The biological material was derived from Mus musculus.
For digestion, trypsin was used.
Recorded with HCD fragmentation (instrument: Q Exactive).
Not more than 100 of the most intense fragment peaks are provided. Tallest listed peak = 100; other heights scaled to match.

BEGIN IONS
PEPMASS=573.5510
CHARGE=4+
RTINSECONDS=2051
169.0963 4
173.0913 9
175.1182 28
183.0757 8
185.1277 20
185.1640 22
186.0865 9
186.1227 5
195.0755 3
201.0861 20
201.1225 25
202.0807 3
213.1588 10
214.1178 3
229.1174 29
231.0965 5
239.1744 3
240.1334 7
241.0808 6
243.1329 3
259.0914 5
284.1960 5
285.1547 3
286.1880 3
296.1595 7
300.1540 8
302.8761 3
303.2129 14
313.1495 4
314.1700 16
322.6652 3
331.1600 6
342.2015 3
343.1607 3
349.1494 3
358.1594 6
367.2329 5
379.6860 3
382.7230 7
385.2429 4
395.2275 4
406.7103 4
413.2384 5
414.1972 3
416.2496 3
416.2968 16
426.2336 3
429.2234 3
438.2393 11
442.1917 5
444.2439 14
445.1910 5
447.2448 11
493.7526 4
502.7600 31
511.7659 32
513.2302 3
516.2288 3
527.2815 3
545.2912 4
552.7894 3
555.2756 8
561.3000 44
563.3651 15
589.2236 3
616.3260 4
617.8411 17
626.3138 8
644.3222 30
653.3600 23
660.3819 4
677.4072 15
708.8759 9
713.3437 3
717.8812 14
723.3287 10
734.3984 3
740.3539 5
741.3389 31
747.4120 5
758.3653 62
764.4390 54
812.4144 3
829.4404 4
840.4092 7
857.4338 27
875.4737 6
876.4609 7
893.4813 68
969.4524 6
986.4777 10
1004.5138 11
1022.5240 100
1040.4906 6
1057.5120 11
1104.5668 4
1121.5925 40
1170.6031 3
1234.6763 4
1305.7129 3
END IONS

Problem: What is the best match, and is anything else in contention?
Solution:
1) KSDLEANVEALVEESNFLKR (almost certain, 99%)

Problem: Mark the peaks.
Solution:
- 173.09: int. EA-CO
- 175.12: y1
- 183.08: int. EA-H2O
- 185.13: int. AL
- 185.16: int. LV-CO
- 186.09: int. AN
- 186.12: int. NV-CO
- 201.09: int. EA
- 201.12: int. DL-CO
- 202.08: int. SN
- 213.16: int. LV
- 214.12: int. NV
- 229.12: int. DL
- 231.10: int. EE-CO
- 241.08: int. EE-H2O
- 243.13: int. LE
- 259.09: int. EE
- 284.20: int. ALV
- 285.15: int. ANV
- 286.19: y2-NH3
- 296.16: int. LEA-H2O
- 300.15: int. VEA
- 303.21: y2
- 313.15: b3-H2O
- 314.17: int. LEA
- 322.67: b6(2+)
- 331.16: b3
- 342.20: int. LVE
- 343.16: int. NVE
- 349.15: int. SNF
- 358.16: int. DLE
- 379.69: b7(2+)
- 382.72: y6(2+)
- 413.24: int. VEAL
- 414.20: int. EANV
- 416.25: a4
- 416.30: y3
- 426.23: b4-H2O
- 429.22: b8(2+)
- 438.24: y7-H2O(2+)
- 444.24: b4
- 445.19: int. SDLE
- 447.24: y7(2+)
- 502.76: y8-H2O(2+)
- 511.77: y8(2+)
- 552.79: y9-NH3(2+)
- 555.28: b5-H2O
- 561.30: y9(2+)
- 563.37: y4
- 616.33: a6
- 617.84: y10(2+)
- 626.31: b6-H2O
- 644.32: b6
- 653.36: y11(2+)
- 660.38: y5-NH3
- 677.41: y5
- 708.88: y12-H2O(2+)
- 717.88: y12(2+)
- 740.35: b7-H2O
- 741.34: b7-NH3
- 747.41: y6-NH3
- 758.37: b7
- 764.44: y6
- 829.44: a8
- 840.41: b8-NH3
- 857.43: b8
- 875.47: y7-H2O
- 876.46: y7-NH3
- 893.48: y7
- 969.45: b9-NH3
- 986.48: b9
- 1004.51: y8-H2O
- 1022.52: y8
- 1040.49: b10-NH3
- 1057.51: b10
- 1104.57: y9-NH3
- 1121.59: y9
- 1170.60: b11
- 1234.68: y10
- 1305.71: y11

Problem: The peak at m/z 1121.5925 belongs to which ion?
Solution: mz=1121.5925; ion=y9; description=the last 9 residues (VEESNFLKR), charge 1+

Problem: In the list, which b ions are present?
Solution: b3, b4, b6, b7, b8, b9, b10 and b11.